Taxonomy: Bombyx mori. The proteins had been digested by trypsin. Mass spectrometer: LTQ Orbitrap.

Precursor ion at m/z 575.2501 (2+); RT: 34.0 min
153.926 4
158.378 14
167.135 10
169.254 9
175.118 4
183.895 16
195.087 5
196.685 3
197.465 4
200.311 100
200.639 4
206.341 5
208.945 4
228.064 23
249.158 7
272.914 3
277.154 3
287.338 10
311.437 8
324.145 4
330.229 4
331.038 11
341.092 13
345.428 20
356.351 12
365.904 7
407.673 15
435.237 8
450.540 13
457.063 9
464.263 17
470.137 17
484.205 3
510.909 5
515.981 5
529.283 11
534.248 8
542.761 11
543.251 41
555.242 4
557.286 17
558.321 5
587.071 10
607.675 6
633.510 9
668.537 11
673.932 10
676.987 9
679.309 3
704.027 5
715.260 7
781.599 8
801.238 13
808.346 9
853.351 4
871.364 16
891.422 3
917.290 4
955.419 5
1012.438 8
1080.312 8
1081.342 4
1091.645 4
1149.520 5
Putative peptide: HGFEEN(deam)LM(ox)R 0.85
Error: -5.6 ppm
From protein: Lysozyme (P48816)
Protein positions: 33-41
Stretches of unproven order: E5-N6, L7-M8
Explained peaks:
mz,ion
175.118,y1 +R
435.237,y3 +LM(ox)
679.309,y5 +EN(deam)
808.346,y6 +E
955.419,y7 +F
1012.438,y8 +G
195.087,b2 +HG
715.260,b6
891.422,y7-CH4SO
324.145,b3-H2O
543.251,precursor-CH4SO^2+